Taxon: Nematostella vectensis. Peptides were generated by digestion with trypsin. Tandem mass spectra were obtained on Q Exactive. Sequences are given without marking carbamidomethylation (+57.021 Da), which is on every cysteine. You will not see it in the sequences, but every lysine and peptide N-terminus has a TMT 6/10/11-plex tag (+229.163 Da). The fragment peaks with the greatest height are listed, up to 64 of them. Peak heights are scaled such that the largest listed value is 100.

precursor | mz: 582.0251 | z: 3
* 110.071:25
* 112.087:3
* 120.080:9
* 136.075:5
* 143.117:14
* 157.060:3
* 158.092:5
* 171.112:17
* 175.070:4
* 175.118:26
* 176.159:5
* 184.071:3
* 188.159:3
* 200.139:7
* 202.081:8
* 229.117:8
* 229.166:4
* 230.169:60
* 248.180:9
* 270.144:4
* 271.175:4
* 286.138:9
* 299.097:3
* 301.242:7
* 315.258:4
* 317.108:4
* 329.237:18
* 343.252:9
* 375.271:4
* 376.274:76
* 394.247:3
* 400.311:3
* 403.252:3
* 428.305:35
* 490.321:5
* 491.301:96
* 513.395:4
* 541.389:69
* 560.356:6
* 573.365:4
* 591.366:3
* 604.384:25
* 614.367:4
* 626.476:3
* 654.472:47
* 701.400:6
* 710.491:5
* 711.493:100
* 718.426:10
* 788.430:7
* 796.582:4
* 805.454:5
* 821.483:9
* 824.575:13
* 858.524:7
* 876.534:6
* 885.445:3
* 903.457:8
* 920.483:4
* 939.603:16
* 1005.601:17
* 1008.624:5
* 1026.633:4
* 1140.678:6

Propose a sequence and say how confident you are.
1. VVLLGLDSNIDK, confident

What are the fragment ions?
143.117 -> int. LG-CO, 171.112 -> int. LG, 184.071 -> int. SN-H2O, 202.081 -> int. SN, 229.117 -> int. LD, 230.169 -> cleaved tag, 286.138 -> int. GLD, 299.097 -> int. DSN-H2O, 301.242 -> a1+, 317.108 -> int. DSN, 329.237 -> b1+, 376.274 -> y1+, 400.311 -> a2+, 428.305 -> b2+, 491.301 -> y2+, 513.395 -> a3+, 541.389 -> b3+, 604.384 -> y3+, 626.476 -> a4+, 654.472 -> b4+, 701.400 -> y4-NH3+, 711.493 -> b5+, 718.426 -> y4+, 788.430 -> y5-NH3+, 796.582 -> a6+, 805.454 -> y5+, 824.575 -> b6+, 903.457 -> y6-NH3+, 920.483 -> y6+, 939.603 -> b7+, 1008.624 -> b8-H2O+, 1026.633 -> b8+, 1140.678 -> b9+

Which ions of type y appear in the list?
y1, y2, y3, y4, y5 and y6.

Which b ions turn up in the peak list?
b1, b2, b3, b4, b5, b6, b7, b8 and b9.

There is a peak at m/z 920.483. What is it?
The ion y6+ accounts for m/z 920.483: the last 6 residues (DSNIDK), charge 1+.

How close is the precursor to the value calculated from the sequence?
From the calculated m/z, 582.0255, an error of -0.8 ppm follows.